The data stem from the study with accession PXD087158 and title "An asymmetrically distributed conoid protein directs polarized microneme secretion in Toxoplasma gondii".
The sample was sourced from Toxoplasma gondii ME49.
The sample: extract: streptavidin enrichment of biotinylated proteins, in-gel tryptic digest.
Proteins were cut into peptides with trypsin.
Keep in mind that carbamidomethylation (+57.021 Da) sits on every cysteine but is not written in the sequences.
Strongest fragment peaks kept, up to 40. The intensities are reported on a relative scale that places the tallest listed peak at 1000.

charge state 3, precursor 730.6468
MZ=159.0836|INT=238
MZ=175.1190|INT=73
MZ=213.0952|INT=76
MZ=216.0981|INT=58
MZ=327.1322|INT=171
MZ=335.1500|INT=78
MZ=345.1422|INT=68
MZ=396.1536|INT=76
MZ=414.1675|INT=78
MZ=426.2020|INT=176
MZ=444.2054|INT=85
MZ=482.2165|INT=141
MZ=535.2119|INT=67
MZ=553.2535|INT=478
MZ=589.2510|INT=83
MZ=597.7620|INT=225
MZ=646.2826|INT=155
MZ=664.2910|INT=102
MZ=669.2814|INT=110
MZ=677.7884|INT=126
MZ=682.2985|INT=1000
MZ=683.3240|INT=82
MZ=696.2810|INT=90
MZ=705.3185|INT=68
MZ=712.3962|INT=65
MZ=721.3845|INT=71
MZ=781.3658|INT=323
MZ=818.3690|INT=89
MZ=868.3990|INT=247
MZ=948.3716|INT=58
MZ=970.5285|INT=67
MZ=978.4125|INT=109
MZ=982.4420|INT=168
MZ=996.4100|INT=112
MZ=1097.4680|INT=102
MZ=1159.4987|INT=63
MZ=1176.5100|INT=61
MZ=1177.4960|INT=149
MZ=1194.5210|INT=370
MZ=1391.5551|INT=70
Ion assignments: y1 = 175.1190, y2 = 335.1500, y3 = 482.2165, y4 = 553.2535, y5 = 682.2985, y6 = 781.3658, y7 = 868.3990, y8 = 982.4420, y9 = 1097.4680, y10 = 1194.5210, y10++ = 597.7620, b4 = 345.1422, b5 = 444.2054, b7 = 664.2910, b10 = 996.4100, y10-H2O = 1176.5100, y10-NH3 = 1177.4960, y10-NH3++ = 589.2510, b4-H2O = 327.1322, b5-H2O = 426.2020, b7-H2O = 646.2826, b9-H2O = 818.3690, b14-H2O = 1391.5551
Best hit: GTN(deam)AVGYTACPDNSVEAFCR
Confidence in the match: 95%
Lower-ranked matches: -
Modifications: deamidation on N3
Calculated monoisotopic mass: 2188.9154 Da
Precursor error: +1.5 ppm
Matched intensity: 75%
Bonds covered: 13 of 19
Protein: pyruvate carboxylase (TGME49_284190, S8F846)
Measured neutral mass: 2188.919 Da
Residues whose order the peaks leave open: G1-A4, G6-Y7, T8-C10